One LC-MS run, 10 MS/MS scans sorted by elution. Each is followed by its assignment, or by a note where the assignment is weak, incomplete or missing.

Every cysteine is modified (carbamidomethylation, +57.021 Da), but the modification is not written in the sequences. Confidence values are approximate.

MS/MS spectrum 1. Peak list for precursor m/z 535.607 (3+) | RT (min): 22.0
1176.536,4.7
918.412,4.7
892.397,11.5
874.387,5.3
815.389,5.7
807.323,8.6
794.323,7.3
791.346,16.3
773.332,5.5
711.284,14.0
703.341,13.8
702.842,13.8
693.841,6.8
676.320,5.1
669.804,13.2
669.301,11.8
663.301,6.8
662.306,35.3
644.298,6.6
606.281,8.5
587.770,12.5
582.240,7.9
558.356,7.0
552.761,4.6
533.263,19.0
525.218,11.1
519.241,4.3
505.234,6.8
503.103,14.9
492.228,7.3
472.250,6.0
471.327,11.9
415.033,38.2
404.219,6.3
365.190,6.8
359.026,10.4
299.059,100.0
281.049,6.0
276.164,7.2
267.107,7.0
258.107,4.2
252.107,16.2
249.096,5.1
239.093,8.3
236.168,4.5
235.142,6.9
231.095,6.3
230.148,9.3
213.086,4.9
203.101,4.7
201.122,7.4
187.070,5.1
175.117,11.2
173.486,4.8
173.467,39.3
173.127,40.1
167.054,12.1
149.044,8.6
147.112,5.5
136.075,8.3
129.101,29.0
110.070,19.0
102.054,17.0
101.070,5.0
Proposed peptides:
* SLTKEEDDESPVKK (confidence 0.90)
Share of listed intensity explained: 21%
Marked peaks: {"147.112": "y_1+", "471.327": "y_4+", "236.168": "y_4++", "558.356": "y_5+", "702.842": "y_12++", "201.122": "b_2+", "918.412": "b_8+", "129.101": "y_1-H2O+", "693.841": "y_12-H2O++", "173.127": "a_2+", "102.054": "immonium E", "703.341": "y_12++ isotope"}
Likely co-fragmented peptide: HNLCGETEEEQTR [z=3] - y_1+ 175.117, b_2+ 252.107, y_2+ 276.164, b_3+ 365.190, b_4+ 525.218, y_4+ 533.263, b_5+ 582.240, y_5+ 662.306, b_6+ 711.284, y_6+ 791.346, y_7+ 892.397

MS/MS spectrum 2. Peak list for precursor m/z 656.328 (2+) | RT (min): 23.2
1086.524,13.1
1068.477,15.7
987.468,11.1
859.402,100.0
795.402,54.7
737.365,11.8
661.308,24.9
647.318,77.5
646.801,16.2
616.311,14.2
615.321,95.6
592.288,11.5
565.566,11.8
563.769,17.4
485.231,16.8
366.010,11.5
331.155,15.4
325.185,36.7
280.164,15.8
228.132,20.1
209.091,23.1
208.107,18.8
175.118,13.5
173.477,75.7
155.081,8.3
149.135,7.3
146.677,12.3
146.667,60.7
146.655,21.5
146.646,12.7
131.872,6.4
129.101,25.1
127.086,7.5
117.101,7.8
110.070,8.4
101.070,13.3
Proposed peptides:
* QPVQPTPM(ox)QNR (confidence 0.99)
Share of listed intensity explained: 49%
Marked peaks: {"175.118": "y_1+", "661.308": "y_5+", "331.155": "y_5++", "859.402": "y_7+", "987.468": "y_8+", "1086.524": "y_9+", "592.288": "y_10++", "325.185": "b_3+", "795.402": "y_7-CH4SO+", "485.231": "y_8-H2O++", "208.107": "b_2-H2O+", "209.091": "b_2-NH3+", "101.070": "a_1+", "647.318": "precursor-H2O++", "228.132": "internal VQ"}

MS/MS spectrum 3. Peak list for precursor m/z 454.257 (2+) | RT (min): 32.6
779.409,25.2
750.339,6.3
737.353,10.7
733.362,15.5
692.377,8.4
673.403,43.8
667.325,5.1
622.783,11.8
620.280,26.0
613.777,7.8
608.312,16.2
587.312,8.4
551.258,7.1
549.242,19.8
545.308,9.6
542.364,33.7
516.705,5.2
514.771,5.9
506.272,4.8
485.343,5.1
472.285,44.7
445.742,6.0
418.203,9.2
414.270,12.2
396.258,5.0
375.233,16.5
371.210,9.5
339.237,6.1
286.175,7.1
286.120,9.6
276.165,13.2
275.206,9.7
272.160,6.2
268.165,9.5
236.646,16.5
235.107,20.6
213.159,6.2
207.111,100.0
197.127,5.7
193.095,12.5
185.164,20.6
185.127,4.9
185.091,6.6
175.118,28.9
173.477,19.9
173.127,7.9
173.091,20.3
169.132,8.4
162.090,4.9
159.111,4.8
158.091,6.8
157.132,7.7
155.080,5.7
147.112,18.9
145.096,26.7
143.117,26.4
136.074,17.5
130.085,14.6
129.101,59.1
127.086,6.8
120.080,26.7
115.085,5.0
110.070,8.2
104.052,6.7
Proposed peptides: unidentified

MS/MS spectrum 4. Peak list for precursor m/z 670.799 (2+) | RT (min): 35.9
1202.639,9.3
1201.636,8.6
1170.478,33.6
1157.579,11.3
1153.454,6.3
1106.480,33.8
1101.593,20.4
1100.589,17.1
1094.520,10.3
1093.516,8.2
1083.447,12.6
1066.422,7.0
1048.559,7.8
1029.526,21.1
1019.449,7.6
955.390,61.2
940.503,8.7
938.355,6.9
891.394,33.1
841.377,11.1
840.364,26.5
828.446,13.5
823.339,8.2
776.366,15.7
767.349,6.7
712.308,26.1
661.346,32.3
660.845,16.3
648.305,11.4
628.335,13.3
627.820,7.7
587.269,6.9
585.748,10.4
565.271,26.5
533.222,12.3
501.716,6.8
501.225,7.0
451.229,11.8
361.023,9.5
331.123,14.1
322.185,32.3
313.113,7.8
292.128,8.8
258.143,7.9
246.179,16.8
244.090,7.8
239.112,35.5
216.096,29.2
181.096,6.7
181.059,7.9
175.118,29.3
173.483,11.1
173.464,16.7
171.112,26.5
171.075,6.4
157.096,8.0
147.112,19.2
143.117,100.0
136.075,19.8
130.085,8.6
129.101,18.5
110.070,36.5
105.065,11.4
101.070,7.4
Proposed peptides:
* GISQDQM(ox)NEFR (confidence 0.99)
Share of listed intensity explained: 56%
Marked peaks: {"175.118": "y_1+", "322.185": "y_2+", "451.229": "y_3+", "565.271": "y_4+", "712.308": "y_5+", "840.364": "y_6+", "955.390": "y_7+", "1083.447": "y_8+", "1170.478": "y_9+", "585.748": "y_9++", "171.112": "b_2+", "258.143": "b_3+", "501.225": "b_5+", "648.305": "y_5-CH4SO+", "776.366": "y_6-CH4SO+", "823.339": "y_6-NH3+", "891.394": "y_7-CH4SO+", "938.355": "y_7-NH3+", "1019.449": "y_8-CH4SO+", "1066.422": "y_8-NH3+", "533.222": "y_8-H2O++", "1106.480": "y_9-CH4SO+", "1153.454": "y_9-NH3+", "143.117": "a_2+", "216.096": "internal SQ", "244.090": "internal QD", "313.113": "internal SQD-H2O", "331.123": "internal SQD", "101.070": "immonium Q"}

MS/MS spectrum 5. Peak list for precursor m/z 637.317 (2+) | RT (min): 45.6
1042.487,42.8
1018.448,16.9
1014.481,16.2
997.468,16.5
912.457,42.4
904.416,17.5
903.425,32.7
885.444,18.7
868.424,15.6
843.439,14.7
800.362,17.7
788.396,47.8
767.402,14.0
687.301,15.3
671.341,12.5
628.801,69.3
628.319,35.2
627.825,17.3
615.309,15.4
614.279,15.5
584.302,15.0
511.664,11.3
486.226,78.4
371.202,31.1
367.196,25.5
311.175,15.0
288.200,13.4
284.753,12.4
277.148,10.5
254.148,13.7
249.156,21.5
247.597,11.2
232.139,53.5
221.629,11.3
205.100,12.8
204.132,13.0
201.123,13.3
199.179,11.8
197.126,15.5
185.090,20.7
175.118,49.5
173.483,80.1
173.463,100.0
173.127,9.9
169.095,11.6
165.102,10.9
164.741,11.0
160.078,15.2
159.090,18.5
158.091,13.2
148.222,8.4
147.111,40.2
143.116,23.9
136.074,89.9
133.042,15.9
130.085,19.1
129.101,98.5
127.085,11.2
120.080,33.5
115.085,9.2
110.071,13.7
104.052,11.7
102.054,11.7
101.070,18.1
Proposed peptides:
* RVDDQWLEGR (confidence 0.99)
Share of listed intensity explained: 32%
Marked peaks: {"175.118": "y_1+", "232.139": "y_2+", "788.396": "y_6+", "903.425": "y_7+", "1018.448": "y_8+", "371.202": "b_3+", "486.226": "b_4+", "614.279": "b_5+", "800.362": "b_6+", "1042.487": "b_8+", "158.091": "y_1-NH3+", "628.801": "precursor-NH3++", "101.070": "immonium Q", "102.054": "immonium E", "159.090": "immonium W"}

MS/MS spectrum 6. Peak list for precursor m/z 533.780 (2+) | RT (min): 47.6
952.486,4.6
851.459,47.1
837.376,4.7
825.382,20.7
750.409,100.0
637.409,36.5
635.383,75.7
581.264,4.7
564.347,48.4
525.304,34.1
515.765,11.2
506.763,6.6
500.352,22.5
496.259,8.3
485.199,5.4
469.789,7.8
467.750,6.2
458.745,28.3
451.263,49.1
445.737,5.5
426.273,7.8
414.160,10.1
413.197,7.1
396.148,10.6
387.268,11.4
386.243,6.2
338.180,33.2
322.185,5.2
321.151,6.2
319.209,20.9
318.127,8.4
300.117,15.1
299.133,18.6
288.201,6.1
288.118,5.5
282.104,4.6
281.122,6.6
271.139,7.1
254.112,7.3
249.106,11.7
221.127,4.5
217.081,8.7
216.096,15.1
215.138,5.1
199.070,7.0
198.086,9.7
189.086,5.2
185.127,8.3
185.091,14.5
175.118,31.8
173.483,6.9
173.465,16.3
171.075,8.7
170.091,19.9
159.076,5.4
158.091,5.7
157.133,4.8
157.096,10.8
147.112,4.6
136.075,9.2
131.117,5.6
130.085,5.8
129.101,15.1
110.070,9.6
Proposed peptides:
* GGTTDALLYR (confidence 0.99)
Share of listed intensity explained: 56%
Marked peaks: {"175.118": "y_1+", "338.180": "y_2+", "451.263": "y_3+", "564.347": "y_4+", "635.383": "y_5+", "750.409": "y_6+", "851.459": "y_7+", "216.096": "b_3+", "158.091": "y_1-NH3+", "321.151": "y_2-NH3+", "467.750": "y_8-H2O++", "496.259": "y_9-H2O++", "198.086": "b_3-H2O+", "299.133": "b_4-H2O+", "414.160": "b_5-H2O+", "485.199": "b_6-H2O+", "157.133": "internal AL-CO", "159.076": "internal GT", "185.127": "internal AL", "189.086": "internal TD-CO", "199.070": "internal TD-H2O", "217.081": "internal TD", "288.118": "internal TDA", "300.117": "internal TTD-H2O", "318.127": "internal TTD", "136.075": "immonium Y"}

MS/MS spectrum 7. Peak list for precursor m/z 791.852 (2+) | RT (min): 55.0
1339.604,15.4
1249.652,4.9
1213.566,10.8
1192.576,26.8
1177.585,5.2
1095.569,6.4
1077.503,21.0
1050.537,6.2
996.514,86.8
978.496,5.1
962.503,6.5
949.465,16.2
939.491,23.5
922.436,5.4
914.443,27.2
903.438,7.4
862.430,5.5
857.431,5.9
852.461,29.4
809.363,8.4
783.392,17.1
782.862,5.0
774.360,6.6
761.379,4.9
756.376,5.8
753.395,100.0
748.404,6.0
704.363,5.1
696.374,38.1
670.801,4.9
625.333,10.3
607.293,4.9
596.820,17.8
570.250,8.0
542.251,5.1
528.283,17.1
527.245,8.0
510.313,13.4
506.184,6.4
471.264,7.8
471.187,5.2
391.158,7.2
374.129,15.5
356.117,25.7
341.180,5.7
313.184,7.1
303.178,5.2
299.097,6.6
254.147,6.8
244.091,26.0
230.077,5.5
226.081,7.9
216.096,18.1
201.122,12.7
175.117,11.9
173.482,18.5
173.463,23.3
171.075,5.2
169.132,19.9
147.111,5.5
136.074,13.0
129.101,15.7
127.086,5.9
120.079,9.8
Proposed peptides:
* NEFDYGTMDHVVR (confidence 0.99)
Share of listed intensity explained: 23%
Marked peaks: {"175.117": "y_1+", "510.313": "y_4+", "625.333": "y_5+", "756.376": "y_6+", "914.443": "y_8+", "1077.503": "y_9+", "1339.604": "y_11+", "244.091": "b_2+", "391.158": "b_3+", "506.184": "b_4+", "226.081": "b_2-H2O+", "374.129": "b_3-NH3+", "216.096": "a_2+", "120.079": "immonium F", "136.074": "immonium Y"}

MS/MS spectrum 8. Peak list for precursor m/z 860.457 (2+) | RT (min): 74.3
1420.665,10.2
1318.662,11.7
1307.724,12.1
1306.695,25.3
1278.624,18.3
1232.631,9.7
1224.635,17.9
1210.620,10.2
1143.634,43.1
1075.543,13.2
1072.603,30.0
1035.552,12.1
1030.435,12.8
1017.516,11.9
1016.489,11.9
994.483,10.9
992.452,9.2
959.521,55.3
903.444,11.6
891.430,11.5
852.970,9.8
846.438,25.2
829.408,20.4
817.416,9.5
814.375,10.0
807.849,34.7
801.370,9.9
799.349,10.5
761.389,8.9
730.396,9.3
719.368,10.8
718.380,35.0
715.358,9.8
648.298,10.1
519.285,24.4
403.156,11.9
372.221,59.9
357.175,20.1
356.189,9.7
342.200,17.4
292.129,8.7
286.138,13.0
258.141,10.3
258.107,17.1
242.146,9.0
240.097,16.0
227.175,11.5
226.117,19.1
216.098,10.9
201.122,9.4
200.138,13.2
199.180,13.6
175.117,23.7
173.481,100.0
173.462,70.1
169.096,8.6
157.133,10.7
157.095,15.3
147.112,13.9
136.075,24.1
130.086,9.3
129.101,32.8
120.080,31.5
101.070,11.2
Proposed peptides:
* GVEQYAILQAQFPQK (confidence 0.99)
Share of listed intensity explained: 50%
Marked peaks: {"147.112": "y_1+", "372.221": "y_3+", "519.285": "y_4+", "718.380": "y_6+", "846.438": "y_7+", "959.521": "y_8+", "1072.603": "y_9+", "1143.634": "y_10+", "1306.695": "y_11+", "157.095": "b_2+", "286.138": "b_3+", "648.298": "b_6+", "130.086": "y_1-NH3+", "829.408": "y_7-NH3+", "129.101": "a_2+", "258.141": "a_3+", "199.180": "internal IL-CO", "226.117": "internal PQ", "227.175": "internal IL", "240.097": "internal EQ-H2O", "242.146": "internal LQ", "258.107": "internal EQ", "292.129": "internal QY", "357.175": "internal VEQ", "101.070": "immonium Q", "120.080": "immonium F", "136.075": "immonium Y"}

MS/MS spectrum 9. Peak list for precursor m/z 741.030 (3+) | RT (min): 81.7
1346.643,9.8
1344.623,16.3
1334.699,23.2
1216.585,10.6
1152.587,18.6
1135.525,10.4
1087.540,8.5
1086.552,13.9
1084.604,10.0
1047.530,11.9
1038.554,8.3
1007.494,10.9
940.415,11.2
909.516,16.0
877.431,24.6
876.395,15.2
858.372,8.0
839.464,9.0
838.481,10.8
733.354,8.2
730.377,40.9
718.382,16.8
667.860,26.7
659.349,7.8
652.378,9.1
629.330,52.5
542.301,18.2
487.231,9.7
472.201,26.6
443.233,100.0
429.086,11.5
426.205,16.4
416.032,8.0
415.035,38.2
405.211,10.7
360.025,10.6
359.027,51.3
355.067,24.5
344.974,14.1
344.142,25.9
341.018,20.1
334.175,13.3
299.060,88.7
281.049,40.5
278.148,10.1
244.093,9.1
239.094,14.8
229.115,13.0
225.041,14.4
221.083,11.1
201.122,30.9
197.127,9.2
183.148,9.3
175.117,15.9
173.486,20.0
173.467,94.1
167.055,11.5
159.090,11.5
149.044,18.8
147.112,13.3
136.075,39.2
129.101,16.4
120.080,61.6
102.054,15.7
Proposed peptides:
* IGYAPTTGDPIEEFTSVPGNR (confidence 0.99)
Share of listed intensity explained: 36%
Marked peaks: {"175.117": "y_1+", "443.233": "y_4+", "542.301": "y_5+", "629.330": "y_6+", "730.377": "y_7+", "877.431": "y_8+", "1135.525": "y_10+", "334.175": "b_3+", "405.211": "b_4+", "876.395": "b_9+", "1086.552": "b_11+", "1344.623": "b_13+", "426.205": "y_4-NH3+", "472.201": "internal PTTGD", "102.054": "immonium E", "120.080": "immonium F", "136.075": "immonium Y"}

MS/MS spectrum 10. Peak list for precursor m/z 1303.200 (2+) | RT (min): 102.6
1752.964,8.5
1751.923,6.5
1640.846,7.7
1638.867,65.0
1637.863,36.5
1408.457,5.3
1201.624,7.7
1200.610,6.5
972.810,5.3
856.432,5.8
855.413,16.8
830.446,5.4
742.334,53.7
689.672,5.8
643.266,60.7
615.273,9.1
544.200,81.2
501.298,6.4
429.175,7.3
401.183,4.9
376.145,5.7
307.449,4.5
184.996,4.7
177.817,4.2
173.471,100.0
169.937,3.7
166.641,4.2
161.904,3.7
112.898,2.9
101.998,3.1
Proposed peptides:
* (pyro)-QGPYDVVLLPGGLLGAQNLSESPAVK (confidence 0.90)
Share of listed intensity explained: 65%
Marked peaks: {"501.298": "y_5+", "830.446": "y_8+", "1200.610": "y_12+", "1637.863": "y_17+", "429.175": "b_4+", "544.200": "b_5+", "643.266": "b_6+", "742.334": "b_7+", "855.413": "b_8+", "615.273": "a_6+", "376.145": "internal PYD", "1638.867": "y_17+ isotope"}

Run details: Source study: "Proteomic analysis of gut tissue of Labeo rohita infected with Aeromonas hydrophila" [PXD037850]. Material from Labeo rohita was analysed. Conditions of this sample: material: intestine tissue; treatment: vehicle (PBS injection); time: 48 hours post infection. The sample was digested using trypsin. The instrument was Orbitrap Fusion, and the fragmentation method was HCD.